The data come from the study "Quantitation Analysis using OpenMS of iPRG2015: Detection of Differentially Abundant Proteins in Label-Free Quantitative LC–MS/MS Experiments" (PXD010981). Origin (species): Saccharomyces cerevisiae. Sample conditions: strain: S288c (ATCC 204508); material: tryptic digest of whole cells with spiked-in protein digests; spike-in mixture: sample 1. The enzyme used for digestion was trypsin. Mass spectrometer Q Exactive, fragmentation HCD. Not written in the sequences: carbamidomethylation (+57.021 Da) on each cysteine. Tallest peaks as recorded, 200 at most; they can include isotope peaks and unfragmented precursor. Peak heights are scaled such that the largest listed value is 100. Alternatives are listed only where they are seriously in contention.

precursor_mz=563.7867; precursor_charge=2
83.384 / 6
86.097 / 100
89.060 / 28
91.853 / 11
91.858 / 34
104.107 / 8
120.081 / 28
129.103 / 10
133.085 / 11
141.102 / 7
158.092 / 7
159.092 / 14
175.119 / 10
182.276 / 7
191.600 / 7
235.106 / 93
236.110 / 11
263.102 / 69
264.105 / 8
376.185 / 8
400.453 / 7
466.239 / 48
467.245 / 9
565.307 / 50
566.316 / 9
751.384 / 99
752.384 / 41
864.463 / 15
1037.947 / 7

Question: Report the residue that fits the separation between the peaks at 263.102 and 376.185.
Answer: A residue mass of 113.084, that of leucine or isoleucine (L/I), matches the observed gap of 113.083.

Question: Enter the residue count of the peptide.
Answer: Length: 9 residues.

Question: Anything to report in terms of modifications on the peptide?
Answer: Nope.

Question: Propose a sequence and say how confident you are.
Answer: DFIWVFSGR
Conf.: secure, 99%
Not ruled out: none

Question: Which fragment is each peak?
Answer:
86.097  Imm-L/I
120.081  Imm-F
158.092  y1-NH3
159.092  Imm-W
175.119  y1
235.106  a2
236.110  a2+i
263.102  b2
264.105  b2+i
376.185  b3
466.239  y4
467.245  y4+i
751.384  y6
752.384  y6+i
864.463  y7

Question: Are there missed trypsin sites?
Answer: Missed cleavages: none.

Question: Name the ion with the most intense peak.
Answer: You are looking at Imm-L/I at m/z 86.097, which corresponds to the immonium ion of leucine or isoleucine.

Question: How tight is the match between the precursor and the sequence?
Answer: A theoretical m/z of 563.7876 puts the error at -1.7 ppm.

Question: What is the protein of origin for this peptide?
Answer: DNA primase small subunit (PRI1, P10363), residues 156 to 164.